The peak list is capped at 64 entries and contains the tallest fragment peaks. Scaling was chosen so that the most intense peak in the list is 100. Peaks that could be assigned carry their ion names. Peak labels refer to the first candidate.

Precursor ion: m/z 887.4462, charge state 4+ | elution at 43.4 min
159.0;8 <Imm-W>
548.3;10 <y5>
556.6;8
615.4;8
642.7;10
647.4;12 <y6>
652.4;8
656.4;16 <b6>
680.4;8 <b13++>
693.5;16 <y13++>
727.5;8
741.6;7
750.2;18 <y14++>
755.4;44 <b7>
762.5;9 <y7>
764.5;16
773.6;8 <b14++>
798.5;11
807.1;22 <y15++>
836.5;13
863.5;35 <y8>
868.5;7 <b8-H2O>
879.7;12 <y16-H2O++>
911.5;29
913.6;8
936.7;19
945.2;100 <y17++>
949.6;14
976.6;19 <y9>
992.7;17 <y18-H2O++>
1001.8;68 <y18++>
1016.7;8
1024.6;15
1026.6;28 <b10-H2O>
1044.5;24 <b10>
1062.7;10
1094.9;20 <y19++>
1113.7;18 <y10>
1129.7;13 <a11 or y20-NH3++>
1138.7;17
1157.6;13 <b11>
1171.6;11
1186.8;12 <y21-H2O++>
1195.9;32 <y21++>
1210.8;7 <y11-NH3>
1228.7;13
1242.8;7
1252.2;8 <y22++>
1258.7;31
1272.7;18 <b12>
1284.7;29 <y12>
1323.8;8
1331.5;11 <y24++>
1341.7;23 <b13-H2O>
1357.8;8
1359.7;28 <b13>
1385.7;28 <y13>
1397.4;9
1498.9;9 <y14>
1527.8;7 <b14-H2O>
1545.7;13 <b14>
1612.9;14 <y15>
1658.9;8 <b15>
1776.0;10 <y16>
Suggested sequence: AREGELVMGTIDSWLIYNLTGNHITDVTNASR [0.99]
Mods: none
Formula: C153H244N44O51S
Calculated monoisotopic mass: 3545.7573 Da
Precursor mass error: -0.4 ppm
Bonds covered: 20 of 31
Precursor neutral mass: 3545.756 Da
Order taken from the database: A1-L6, G9-T10, G21-N22, T28-R32

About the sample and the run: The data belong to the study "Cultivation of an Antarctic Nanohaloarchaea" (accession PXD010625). Conditions of this sample: run type: fraction series; organism: Candidatus Nanohaloarchaeum antarcticus with Halorubrum lacusprofundi (enrichment co-culture); material: cells (whole cell protein extract); extract: SDS-PAGE gel slice, in-gel trypsin digest; fraction: gel slice 52-95 kDa. Protease: trypsin. Spectrometer: Orbitrap Fusion Lumos. Fragments were measured at unit resolution, so match them within 0.5 m/z.